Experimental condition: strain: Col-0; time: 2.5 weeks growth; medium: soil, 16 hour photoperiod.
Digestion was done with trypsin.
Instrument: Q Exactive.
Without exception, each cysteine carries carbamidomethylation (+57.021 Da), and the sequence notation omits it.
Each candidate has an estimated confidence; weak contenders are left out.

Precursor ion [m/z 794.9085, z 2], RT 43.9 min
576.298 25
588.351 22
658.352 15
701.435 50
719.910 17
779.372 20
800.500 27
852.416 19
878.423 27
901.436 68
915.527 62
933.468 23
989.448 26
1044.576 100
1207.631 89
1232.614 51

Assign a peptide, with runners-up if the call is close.
- AYFYEDVLQATIR (99%)

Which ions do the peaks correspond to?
{"y9": 1044.576, "y10": 1207.631, "y8": 915.527, "y6": 701.435, "y7": 800.500, "y5": 588.351}